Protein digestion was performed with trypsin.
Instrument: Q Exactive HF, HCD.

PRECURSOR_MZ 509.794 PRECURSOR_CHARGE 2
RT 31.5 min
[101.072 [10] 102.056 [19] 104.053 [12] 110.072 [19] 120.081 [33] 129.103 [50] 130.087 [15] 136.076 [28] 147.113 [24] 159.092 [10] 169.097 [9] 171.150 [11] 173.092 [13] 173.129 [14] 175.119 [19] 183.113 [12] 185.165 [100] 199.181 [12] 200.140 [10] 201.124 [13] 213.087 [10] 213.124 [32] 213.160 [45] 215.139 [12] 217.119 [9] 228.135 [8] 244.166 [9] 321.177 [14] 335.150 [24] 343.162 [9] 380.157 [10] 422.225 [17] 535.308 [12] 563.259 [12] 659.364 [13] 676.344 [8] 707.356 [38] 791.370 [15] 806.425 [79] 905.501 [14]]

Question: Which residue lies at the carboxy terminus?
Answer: Lysine, symbol K.

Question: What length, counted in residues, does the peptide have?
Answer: It contains 10 residues.

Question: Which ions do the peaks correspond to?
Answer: {"147.113": "y1 +K", "321.177": "y3 +SS", "422.225": "y4 +T", "535.308": "y5 +L", "707.356": "y7 +GD", "806.425": "y8 +V", "905.501": "y9 +V", "213.160": "b2 +IV", "129.103": "y1-H2O", "130.087": "y1-NH3", "217.119": "y2-NH3", "185.165": "a2", "215.139": "internal LT"}

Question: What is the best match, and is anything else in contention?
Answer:
* IVVGDLTSSK: 99%

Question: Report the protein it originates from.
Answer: Aminopeptidase (LOC116303099, A0A6P8IPN2, Actinia tenebrosa), residues 292 to 301.

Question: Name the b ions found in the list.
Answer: b2.

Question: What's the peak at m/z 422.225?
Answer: m/z 422.225 is assigned as y4, that is, the last 4 residues (TSSK), charge 1+.

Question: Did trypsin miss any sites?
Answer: Zero missed sites.